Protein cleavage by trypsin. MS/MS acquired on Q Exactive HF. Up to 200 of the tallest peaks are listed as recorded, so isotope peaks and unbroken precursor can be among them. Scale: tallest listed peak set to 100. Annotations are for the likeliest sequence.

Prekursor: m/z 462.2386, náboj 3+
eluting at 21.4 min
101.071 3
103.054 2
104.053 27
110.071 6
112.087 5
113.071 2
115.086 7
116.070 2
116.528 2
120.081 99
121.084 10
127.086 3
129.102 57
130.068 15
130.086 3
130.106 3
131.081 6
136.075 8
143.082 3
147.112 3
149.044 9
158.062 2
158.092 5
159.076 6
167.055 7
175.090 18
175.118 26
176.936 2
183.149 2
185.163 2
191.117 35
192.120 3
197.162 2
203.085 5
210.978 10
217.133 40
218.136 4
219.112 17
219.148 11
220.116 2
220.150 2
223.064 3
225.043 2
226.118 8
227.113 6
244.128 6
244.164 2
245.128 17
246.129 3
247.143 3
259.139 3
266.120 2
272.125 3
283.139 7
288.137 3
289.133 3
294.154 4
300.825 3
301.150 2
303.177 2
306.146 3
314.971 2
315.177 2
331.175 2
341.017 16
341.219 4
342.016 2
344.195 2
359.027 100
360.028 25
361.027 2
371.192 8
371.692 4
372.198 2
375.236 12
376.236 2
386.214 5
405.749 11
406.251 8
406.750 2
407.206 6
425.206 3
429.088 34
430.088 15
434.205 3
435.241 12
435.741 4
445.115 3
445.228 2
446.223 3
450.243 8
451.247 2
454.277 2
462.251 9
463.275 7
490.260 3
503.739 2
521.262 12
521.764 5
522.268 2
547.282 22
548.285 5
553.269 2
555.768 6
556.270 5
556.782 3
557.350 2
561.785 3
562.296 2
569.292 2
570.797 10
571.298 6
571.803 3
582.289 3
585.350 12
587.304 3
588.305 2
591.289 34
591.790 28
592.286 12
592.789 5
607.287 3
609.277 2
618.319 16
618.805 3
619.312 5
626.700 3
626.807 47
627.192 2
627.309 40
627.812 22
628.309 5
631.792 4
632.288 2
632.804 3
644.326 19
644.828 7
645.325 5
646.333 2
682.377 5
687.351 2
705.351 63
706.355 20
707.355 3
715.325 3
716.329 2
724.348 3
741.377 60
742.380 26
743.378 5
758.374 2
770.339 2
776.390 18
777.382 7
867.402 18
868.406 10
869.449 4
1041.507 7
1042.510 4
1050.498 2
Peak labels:
175.118	y1 +R
303.177	y2 +Q
450.243	y3 +F
587.304	y4 +H
294.154	y4^2+
644.326	y5 +G
741.377	y6 +P
371.192	y6^2+
435.241	y7^2+ +K
1041.507	y9 +GD
521.262	y9^2+
570.797	y10^2+ +V
245.128	b2 +PF
344.195	b3 +V
158.092	y1-NH3
569.292	y4-H2O
724.348	y6-NH3
561.785	y10-H2O^2+
217.133	a2
272.125	internal-VGD
301.150	internal-GDK
101.071	Imm-Q
110.071	Imm-H
112.087	Imm-R-NH3
120.081	Imm-F
121.084	Imm-F 13C
218.136	a2 13C
246.129	b2 13C
371.692	y6^2+ 13C
372.198	y6^2+ 13C2
435.741	y7^2+ 13C
451.247	y3 13C
521.764	y9^2+ 13C
522.268	y9^2+ 13C2
571.298	y10^2+ 13C
571.803	y10^2+ 13C2
588.305	y4 13C
645.325	y5 13C
646.333	y5 13C2
742.380	y6 13C
743.378	y6 13C2
1042.510	y9 13C
Peptide call: PFVGDKPGHFQR
Confidence: 90%
Modifications: none | Calculated mass: 1383.7048 Da | Intensity explained: 29% | Bonds covered: 9 of 11 | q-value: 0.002 | Precursor neutral mass: 1383.694 Da